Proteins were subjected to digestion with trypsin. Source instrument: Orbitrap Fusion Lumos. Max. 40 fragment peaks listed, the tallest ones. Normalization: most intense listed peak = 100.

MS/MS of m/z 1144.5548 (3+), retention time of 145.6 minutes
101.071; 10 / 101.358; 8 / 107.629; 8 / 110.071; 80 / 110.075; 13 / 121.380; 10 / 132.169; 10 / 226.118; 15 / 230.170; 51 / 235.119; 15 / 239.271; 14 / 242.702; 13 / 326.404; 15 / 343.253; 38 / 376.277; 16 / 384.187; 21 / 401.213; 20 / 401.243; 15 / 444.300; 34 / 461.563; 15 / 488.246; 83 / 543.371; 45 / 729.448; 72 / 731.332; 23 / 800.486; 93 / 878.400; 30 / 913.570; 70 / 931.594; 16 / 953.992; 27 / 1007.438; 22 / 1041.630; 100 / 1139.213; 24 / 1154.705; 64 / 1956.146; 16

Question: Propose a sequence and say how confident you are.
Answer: {"(+229.16)-ITVWALQLHPQDC(+57.02)DQNYLEFQDSPER": "99%"}

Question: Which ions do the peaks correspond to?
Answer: {"401.213": "y3+", "488.246": "y4+", "731.332": "y6+", "878.400": "y7+", "1007.438": "y8+", "343.253": "b1+", "444.300": "b2+", "543.371": "b3+", "729.448": "b4+", "800.486": "b5+", "913.570": "b6+", "1041.630": "b7+", "1154.705": "b8+", "953.992": "b14++", "384.187": "y3-NH3+", "226.118": "internal PQ", "235.119": "internal HP", "101.071": "Imm-Q", "110.071": "Imm-H", "230.170": "cleaved tag"}

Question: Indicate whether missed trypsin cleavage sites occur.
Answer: None were missed.

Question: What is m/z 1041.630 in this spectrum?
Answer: m/z 1041.630, ion b7+, the first 7 residues (ITVWALQ), charge 1+.

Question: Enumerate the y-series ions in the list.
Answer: y3, y4, y6, y7 and y8.